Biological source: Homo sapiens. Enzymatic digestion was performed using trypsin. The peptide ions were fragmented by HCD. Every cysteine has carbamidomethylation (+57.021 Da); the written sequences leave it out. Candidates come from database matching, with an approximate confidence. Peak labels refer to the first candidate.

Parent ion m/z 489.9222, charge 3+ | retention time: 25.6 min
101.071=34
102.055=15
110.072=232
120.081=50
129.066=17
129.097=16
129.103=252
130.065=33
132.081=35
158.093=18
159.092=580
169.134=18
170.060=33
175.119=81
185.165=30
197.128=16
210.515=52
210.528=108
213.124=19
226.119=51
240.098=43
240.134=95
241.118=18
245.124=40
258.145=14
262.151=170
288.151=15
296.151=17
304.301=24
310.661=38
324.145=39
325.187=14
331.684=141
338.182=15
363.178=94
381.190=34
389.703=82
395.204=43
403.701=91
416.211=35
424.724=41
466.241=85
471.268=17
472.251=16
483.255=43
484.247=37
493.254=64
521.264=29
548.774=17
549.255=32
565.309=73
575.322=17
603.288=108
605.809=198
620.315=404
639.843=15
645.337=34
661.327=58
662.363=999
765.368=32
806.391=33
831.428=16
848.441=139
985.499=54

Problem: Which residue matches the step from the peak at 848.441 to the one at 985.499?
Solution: The gap comes to 137.058. The residue that fits is histidine (H), residue mass 137.059.

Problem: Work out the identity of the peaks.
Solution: 662.363 (y5), 159.092 (immonium W), 620.315 (b5), 110.072 (immonium H), 605.809 (y9(2+)), 331.684 (y5(2+)), 848.441 (y6), 603.288 (b5-NH3), 240.134 (b2-H2O), 363.178 (internal-PQH), 403.701 (b6(2+)), 466.241 (y3), 175.119 (y1), 565.309 (y4), 493.254 (y7(2+)), 661.327 (y10-H2O(2+)), 985.499 (y7), 226.119 (internal-PQ), 483.255 (b4), 424.724 (y6(2+)), 324.145 (internal-HW), 310.661 (b5(2+)), 484.247 (prec-NH3(3+)), 416.211 (y6-NH3(2+)), 645.337 (y5-NH3), 101.071 (immonium Q), 806.391 (b6), 549.255 (internal-PQHW), 158.093 (y1-NH3), 169.134 (internal-PV-CO), 241.118 (b2-NH3), 548.774 (y8-NH3(2+)), 296.151 (internal-HW-CO), 197.128 (internal-PV), 102.055 (immonium E), 338.182 (y2), 325.187 (internal-PVQ), 258.145 (b2)

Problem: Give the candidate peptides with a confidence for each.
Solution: KEPQHWPVQYR, probability 0.99

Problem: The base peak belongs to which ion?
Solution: m/z 662.363 = y5; the last 5 residues (PVQYR), charge 1+.

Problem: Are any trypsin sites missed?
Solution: Missed cleavages: 1; C-terminal to K1.